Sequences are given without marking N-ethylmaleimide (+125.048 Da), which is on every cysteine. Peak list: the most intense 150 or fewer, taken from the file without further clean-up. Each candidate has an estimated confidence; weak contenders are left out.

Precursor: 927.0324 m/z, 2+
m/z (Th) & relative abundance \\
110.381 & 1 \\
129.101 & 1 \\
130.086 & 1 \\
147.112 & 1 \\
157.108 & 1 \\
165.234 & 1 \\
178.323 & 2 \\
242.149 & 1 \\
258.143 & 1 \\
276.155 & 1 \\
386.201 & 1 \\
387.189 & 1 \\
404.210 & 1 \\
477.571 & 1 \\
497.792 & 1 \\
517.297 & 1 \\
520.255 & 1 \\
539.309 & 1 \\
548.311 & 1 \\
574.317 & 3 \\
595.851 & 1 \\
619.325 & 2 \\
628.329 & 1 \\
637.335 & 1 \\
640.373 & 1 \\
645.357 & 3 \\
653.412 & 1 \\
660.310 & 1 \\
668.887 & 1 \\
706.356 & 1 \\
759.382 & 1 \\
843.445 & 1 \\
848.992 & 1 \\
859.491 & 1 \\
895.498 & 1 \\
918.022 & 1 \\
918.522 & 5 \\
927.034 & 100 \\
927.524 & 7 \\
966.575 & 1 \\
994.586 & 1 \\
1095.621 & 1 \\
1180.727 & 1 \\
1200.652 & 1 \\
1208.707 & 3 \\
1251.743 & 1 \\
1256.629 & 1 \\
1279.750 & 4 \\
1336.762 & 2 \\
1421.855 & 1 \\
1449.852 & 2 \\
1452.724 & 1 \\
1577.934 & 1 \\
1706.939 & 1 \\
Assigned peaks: 147.11: y1 +K | 276.16: y2 +E | 404.21: y3 +Q | 517.30: y4 +L | 574.32: y5 +G | 645.36: y6 +A | 859.49: y8 +TI | 1200.65: y12 | 848.99: y17(2+) | 653.41: b6 | 895.50: b9 +AGN | 994.59: b10 +V | 497.79: b10(2+) | 1095.62: b11 +T | 548.31: b11(2+) | 1208.71: b12 +I | 1279.75: b13 +A | 640.37: b13(2+) | 1336.76: b14 +G | 668.89: b14(2+) | 1449.85: b15 +L | 1577.93: b16 +Q | 1706.94: b17 +E | 129.10: y1-H2O | 130.09: y1-NH3 | 258.14: y2-H2O | 386.20: y3-H2O | 387.19: y3-NH3 | 628.33: y6-NH3 | 539.31: b11-H2O(2+) | 595.85: b12-H2O(2+) | 966.58: a10 | 1251.74: a13 | 1421.86: a15 | 918.02: precursor-H2O(2+) | 918.52: precursor-NH3(2+) | 927.03: precursor(2+) | 242.15: internal LQ
Best candidate: RQALLAAGNVTIAGLQEK
Confidence in the match: 99%
Error: -1.5 ppm
Intensity explained: 88%
Cleavages seen: 11 of 17
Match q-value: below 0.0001
Order not fixed by the main ion series: Q2-A6, A7-N9

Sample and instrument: Species in the dataset: Yarrowia lipolytica and Rhodotorula toruloides. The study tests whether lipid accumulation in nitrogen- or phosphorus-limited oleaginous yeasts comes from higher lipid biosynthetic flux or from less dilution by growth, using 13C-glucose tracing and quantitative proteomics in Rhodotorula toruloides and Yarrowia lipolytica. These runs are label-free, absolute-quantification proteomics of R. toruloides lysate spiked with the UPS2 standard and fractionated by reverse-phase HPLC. Sample details: strain: IFO0880; material: cells; method: label-free data-dependent acquisition, Orbitrap Fusion Lumos. Digestion: trypsin. Spectra were acquired by HCD fragmentation.